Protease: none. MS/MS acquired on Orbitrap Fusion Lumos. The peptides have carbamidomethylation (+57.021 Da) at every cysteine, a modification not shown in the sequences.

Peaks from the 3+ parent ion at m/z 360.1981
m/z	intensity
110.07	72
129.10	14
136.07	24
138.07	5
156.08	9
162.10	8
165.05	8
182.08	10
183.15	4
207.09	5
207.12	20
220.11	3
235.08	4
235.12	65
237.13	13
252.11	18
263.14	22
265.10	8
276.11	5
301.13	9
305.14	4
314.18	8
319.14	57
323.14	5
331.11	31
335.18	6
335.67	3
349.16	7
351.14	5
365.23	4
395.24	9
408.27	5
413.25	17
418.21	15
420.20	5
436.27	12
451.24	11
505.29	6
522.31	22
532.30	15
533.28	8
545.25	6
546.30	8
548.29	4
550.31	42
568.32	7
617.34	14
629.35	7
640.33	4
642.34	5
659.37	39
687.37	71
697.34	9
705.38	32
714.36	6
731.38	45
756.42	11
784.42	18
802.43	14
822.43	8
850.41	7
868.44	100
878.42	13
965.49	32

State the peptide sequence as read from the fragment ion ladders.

Neutral precursor mass: 1077.572 Da, from m/z 360.1981 at charge 3+.

Stepping through the y ions from the C-terminus, beginning from water plus a proton (19.018):
y1 182.08: +163.06 = Y
y2 319.14: +137.06 = H
y3 418.21: +99.07 = V
y4 546.30: +128.09 = K
y5 617.34: +71.04 = A
y6 731.38: +114.04 = N
y7 868.44: +137.06 = H
y8 965.49: +97.05 = P
Beyond the last y ion, up to the whole peptide (MH+): 113.09 = L/I

The peptide in the match is LPHNAKVHY, at 1077.572 Da by calculation. Telling L from I takes more than these masses.

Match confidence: confident, 99%
Fragment matches: 868.44: y7 | 110.07: immonium H | 319.14: y2 | 731.38: y6 | 965.49: y8 | 136.07: immonium Y | 413.25: internal NAKV | 418.21: y3 | 617.34: y5 | 436.27: internal AKVH | 451.24: internal HNAK | 182.08: y1 | 301.13: y2-H2O | 533.28: b5 | 546.30: y4 | 314.18: internal NAK | 349.16: internal PHN | 505.29: a5 | 714.36: y6-NH3 | 323.14: internal HNA | 420.20: internal PHNA | 365.23: internal KVH | 183.15: a2 | 548.29: internal PHNAK